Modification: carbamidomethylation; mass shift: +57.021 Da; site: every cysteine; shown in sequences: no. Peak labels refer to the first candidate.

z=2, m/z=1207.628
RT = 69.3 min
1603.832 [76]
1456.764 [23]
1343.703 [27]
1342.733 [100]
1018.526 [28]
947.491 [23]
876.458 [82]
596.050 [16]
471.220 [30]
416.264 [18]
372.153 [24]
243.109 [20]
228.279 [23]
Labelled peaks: 416.264: y3; 876.458: y7; 947.491: y8; 1018.526: y9; 1342.733: y12; 1456.764: y13; 1603.832: y14; 243.109: b2; 372.153: b3; 471.220: b4
Sequence: NQEVLNIFNPVQAAPTFDQIR
Probability: 99%
Not ruled out: none in contention
Matched intensity: 87%
Backbone bonds with an ion: 10 of 20
Protein: DNA-directed RNA polymerase subunit beta' (rpoC, Q9AAU1)
Location: 2-22
Taxon: Caulobacter vibrioides
Measured neutral mass: 2413.241 Da

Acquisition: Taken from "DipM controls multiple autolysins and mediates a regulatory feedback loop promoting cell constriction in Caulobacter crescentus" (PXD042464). The sample was obtained from Caulobacter vibrioides. Digestion: trypsin. Fragment spectra were generated by HCD and measured on Q Exactive Plus.